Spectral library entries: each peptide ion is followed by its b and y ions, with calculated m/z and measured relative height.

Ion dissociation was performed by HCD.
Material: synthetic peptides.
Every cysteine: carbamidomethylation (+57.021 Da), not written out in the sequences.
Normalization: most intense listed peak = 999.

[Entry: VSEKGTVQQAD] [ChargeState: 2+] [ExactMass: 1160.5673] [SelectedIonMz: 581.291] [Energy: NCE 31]
{134.045, 450} = y1,
{187.108, 380} = b2,
{205.082, 829} = y2,
{333.140, 300} = y3,
{351.195, 110} = b7^2,
{415.224, 899} = b8^2,
{444.245, 80} = b4,
{461.199, 70} = y4,
{479.254, 779} = b9^2,
{501.267, 70} = b5,
{514.772, 340} = b10^2,
{602.314, 320} = b6,
{701.383, 859} = b7,
{829.441, 999} = b8,
{846.432, 100} = y8,
{957.500, 380} = b9,
{975.474, 150} = y9,
{1062.506, 210} = y10
//

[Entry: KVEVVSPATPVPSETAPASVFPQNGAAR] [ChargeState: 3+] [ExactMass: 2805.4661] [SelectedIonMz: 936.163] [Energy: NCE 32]
{175.119, 50} = y1,
{246.156, 20} = y2,
{370.221, 10} = b7^2,
{374.215, 30} = y4,
{430.722, 50} = y8^2,
{456.282, 50} = b4,
{488.258, 40} = y5,
{504.790, 30} = b10^2,
{555.350, 120} = b5,
{607.817, 160} = y12^2,
{616.316, 40} = y6,
{642.382, 150} = b6,
{713.369, 639} = y7,
{761.412, 10} = b15^2,
{810.472, 50} = b8,
{850.424, 30} = y17^2,
{860.437, 480} = y8,
{911.520, 200} = b9,
{959.506, 130} = y9,
{1008.572, 30} = b10,
{1046.538, 190} = y10,
{1047.560, 90} = b21^2,
{1107.641, 480} = b11,
{1117.575, 80} = y11,
{1214.628, 999} = y12,
{1285.665, 60} = y13,
{1386.712, 60} = y14,
{1420.768, 20} = b14,
{1592.853, 100} = b16,
{1699.840, 40} = y17
//

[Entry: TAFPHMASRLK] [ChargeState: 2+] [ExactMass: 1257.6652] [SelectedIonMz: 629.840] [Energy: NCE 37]
{147.113, 50} = y1,
{173.092, 420} = b2,
{260.197, 20} = y2,
{320.160, 70} = b3,
{416.298, 20} = y3,
{417.213, 10} = b4,
{421.737, 859} = y7^2,
{470.263, 519} = y8^2,
{500.245, 10} = b9^2,
{503.330, 90} = y4,
{543.797, 40} = y9^2,
{554.272, 20} = b5,
{574.367, 500} = y5,
{579.316, 10} = y10^2,
{705.408, 999} = y6,
{842.466, 410} = y7,
{939.519, 819} = y8,
{1086.588, 80} = y9
//

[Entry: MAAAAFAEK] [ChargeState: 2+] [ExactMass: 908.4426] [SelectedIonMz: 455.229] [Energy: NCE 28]
{147.113, 60} = y1,
{203.085, 629} = b2,
{274.122, 240} = b3,
{276.155, 100} = y2,
{345.159, 30} = b4,
{347.193, 190} = y3,
{354.190, 10} = y7^2,
{494.261, 180} = y4,
{565.298, 270} = y5,
{636.335, 360} = y6,
{707.372, 999} = y7,
{778.409, 659} = y8
//